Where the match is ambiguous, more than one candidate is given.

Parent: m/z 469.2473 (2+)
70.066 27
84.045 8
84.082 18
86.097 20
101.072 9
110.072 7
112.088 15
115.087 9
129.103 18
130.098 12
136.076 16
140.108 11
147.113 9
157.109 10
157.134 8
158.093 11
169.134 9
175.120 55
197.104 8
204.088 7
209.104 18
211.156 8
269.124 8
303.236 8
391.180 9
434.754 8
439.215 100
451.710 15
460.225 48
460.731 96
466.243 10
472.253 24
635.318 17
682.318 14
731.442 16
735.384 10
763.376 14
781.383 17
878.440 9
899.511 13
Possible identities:
#1 RVSEYQR (0.99)
Elemental formula: C39H64N14O13 | Explained intensity: 43% | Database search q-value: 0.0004 | Precursor neutral mass: 936.480 Da | Residues whose order the peaks leave open: S3-E4
Assigned peaks:
70.066 27 unassigned
84.045 8 immonium E-H2O
84.082 18 unassigned
86.097 20 unassigned
101.072 9 immonium Q
110.072 7 unassigned
112.088 15 immonium R-NH3
115.087 9 unassigned
129.103 18 unassigned
130.098 12 unassigned
136.076 16 immonium Y
140.108 11 unassigned
147.113 9 unassigned
157.109 10 y1-H2O
157.134 8 unassigned
158.093 11 y1-NH3
169.134 9 unassigned
175.120 55 y1
197.104 8 unassigned
204.088 7 unassigned
209.104 18 unassigned
211.156 8 unassigned
269.124 8 unassigned
303.236 8 unassigned
391.180 9 unassigned
434.754 8 unassigned
439.215 100 unassigned
451.710 15 unassigned
460.225 48 unassigned
460.731 96 prec-NH3^2
466.243 10 y3
472.253 24 b4
635.318 17 b5
682.318 14 y5
731.442 16 unassigned
735.384 10 a6
763.376 14 b6
781.383 17 y6
878.440 9 unassigned
899.511 13 unassigned

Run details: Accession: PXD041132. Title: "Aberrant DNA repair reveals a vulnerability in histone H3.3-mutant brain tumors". The sample analysed here came from Homo sapiens. The sample: strain: U2OS; material: cells (histone gel bands from total extract). Digestion protease: trypsin. The instrument was Q Exactive HF, and the fragmentation method was HCD.